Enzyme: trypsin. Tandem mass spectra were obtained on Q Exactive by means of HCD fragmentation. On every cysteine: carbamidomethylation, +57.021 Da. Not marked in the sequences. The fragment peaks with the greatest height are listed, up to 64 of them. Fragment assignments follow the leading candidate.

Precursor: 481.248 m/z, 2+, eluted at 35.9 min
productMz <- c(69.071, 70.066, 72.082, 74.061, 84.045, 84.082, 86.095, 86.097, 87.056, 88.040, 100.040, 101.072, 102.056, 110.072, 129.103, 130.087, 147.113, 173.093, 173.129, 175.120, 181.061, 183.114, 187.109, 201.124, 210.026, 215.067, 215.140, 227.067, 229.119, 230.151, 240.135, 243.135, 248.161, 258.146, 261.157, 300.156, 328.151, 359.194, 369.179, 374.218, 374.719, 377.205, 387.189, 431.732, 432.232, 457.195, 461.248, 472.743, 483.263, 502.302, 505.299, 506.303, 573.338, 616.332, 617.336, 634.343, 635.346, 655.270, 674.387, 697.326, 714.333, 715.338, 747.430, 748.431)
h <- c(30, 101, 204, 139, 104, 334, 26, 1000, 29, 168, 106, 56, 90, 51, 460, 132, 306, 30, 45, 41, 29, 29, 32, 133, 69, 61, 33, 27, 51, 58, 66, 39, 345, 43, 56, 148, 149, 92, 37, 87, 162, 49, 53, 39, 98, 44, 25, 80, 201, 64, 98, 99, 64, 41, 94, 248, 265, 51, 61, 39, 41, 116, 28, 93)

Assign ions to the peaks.
147.113 = y1 | 248.161 = y2 | 377.205 = y3 | 505.299 = y4 | 634.343 = y5 | 747.430 = y6 | 374.218 = y6²⁺ | 431.732 = y7²⁺ | 100.040 = b1 | 215.067 = b2 | 328.151 = b3 | 457.195 = b4 | 714.333 = b6 | 129.103 = y1-H2O | 130.087 = y1-NH3 | 230.151 = y2-H2O | 359.194 = y3-H2O | 616.332 = y5-H2O | 300.156 = a3 | 201.124 = int. DI-CO | 215.140 = int. IE-CO | 229.119 = int. DI | 240.135 = int. EK-H2O | 243.135 = int. IE | 258.146 = int. EK | 369.179 = int. EKE-H2O | 387.189 = int. EKE | 74.061 = T immonium | 84.045 = E-H2O immonium | 84.082 = K-NH3 immonium | 86.097 = L/I immonium | 88.040 = D immonium | 102.056 = E immonium

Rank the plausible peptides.
(ac)-GDIEKETK
Confidence in the match: 0.99

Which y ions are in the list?
y1, y2, y3, y4, y5, y6 and y7.

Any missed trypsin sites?
The count is 1, after K5.

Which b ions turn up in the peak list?
b1, b2, b3, b4 and b6.

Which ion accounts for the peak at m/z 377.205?
The ion at m/z 377.205 is y3, corresponding to the last 3 residues (ETK), charge 1+.